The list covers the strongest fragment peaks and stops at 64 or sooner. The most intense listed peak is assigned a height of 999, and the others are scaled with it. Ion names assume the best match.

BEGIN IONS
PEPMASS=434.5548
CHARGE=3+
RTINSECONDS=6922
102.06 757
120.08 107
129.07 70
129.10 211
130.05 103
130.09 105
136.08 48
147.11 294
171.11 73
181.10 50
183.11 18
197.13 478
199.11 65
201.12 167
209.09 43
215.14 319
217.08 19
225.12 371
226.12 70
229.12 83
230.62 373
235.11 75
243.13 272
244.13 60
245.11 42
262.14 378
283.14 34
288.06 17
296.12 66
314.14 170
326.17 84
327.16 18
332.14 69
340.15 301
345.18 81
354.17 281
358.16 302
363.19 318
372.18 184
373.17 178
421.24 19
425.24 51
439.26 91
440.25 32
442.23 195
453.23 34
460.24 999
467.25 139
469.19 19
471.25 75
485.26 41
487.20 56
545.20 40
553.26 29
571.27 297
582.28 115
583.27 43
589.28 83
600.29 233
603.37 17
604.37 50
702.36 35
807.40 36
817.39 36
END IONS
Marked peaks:
ion	m/z
a_1	102.06
y_1-H2O	129.10
y_1-NH3	130.09
y_1	147.11
internal PT-CO	171.11
internal PT-H2O	181.10
internal PT	199.11
internal ID-CO	201.12
a_2	215.14
internal TD	217.08
b_2-H2O	225.12
internal ID	229.12
y_4 2+	230.62
b_2	243.13
y_2-H2O	244.13
y_2-NH3	245.11
y_2	262.14
internal PTD-H2O	296.12
internal PTD	314.14
internal EID-H2O	340.15
y_3-H2O	345.18
b_3-H2O	354.17
internal EID	358.16
y_3	363.19
b_3	372.18
y_4-H2O	442.23
y_4	460.24
b_4-H2O	467.25
internal IEID	471.25
b_4	485.26
y_5-H2O	571.27
b_5-H2O	582.28
y_5	589.28
b_5	600.29
y_7	817.39
Ranking:
* EIEIDIEPTDK (0.99)
Formula: C56H92N12O23; Matched intensity: 79%; From protein: Ubiquitin-like protein NEDD8 (NEDD8, Q15843); Protein positions: 12-22; Protein's organism: Homo sapiens; Measured neutral mass: 1300.643 Da

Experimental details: The biological source of the sample is Homo sapiens. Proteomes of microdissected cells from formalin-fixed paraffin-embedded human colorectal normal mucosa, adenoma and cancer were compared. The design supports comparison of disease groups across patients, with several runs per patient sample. Peptides were produced with trypsin as the protease. MS/MS fragmentation: HCD.